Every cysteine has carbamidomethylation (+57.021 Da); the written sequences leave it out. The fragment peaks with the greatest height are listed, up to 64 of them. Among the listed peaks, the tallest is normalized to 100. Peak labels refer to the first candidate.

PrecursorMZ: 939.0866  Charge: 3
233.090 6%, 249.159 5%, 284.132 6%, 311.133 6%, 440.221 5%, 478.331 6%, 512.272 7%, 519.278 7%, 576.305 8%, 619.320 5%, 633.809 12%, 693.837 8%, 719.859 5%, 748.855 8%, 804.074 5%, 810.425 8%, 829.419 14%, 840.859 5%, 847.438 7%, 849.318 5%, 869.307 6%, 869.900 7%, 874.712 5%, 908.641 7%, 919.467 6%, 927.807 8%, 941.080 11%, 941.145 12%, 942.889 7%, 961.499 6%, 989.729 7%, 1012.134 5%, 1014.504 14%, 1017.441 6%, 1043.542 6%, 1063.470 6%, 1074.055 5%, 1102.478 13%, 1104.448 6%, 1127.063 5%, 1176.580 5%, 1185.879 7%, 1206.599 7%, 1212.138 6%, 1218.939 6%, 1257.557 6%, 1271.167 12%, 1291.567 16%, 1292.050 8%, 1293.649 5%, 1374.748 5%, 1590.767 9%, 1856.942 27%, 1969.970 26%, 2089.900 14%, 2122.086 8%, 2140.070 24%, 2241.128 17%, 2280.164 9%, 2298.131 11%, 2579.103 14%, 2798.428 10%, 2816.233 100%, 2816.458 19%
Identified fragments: 633.809 is b11^2+ | 748.855 is b13^2+ | 1014.504 is b9 | 2579.103 is y21
Top candidate: HVVETMGLFHDMVSESCENYFQR, probability 0.60

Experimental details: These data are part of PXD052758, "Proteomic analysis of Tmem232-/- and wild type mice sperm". organism=Mus musculus. Recorded for this sample: material: sperm from caudal epididymis; time: 8 weeks old; multiplexed genotypes: Tmem232 knockout and wild type. The peptides come from proteins digested with trypsin. Acquisition instrument: timsTOF Pro. Fragment m/z values are singly charged equivalents where a charge could be assigned, and as recorded otherwise.